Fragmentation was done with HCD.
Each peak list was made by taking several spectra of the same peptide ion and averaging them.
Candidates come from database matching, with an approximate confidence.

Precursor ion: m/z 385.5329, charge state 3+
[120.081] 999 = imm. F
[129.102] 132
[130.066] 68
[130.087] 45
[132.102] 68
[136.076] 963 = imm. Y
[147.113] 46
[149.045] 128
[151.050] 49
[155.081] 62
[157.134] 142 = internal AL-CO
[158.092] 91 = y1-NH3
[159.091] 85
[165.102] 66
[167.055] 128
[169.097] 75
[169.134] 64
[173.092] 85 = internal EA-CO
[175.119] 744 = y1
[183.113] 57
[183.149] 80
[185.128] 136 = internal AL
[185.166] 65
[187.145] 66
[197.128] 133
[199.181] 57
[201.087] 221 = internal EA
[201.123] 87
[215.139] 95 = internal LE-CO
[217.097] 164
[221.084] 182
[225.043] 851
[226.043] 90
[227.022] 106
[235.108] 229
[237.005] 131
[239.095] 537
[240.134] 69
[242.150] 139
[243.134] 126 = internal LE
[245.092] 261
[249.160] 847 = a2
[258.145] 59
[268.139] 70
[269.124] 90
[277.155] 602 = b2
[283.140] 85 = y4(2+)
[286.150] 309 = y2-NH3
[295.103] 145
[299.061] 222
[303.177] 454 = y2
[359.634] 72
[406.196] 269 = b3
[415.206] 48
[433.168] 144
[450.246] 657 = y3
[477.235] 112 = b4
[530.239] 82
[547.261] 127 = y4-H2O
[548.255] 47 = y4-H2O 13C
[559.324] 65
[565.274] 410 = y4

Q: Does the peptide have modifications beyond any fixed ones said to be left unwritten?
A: No reportable modification.

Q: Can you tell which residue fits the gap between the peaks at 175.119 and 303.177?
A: The residue mass of glutamine (Q) is 128.059, which matches the gap of 128.058.

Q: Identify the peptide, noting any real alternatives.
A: {"YLEALDFQR": "99%"}

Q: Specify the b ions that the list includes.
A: b2, b3 and b4.

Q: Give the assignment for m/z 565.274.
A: m/z 565.274 is identified as y4, representing the last 4 residues (DFQR), charge 1+.

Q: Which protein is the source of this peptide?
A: Hydrogenase-1 large chain (hyaB, P0ACD8), residues 206 to 214.

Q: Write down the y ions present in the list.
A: y1, y2, y3 and y4.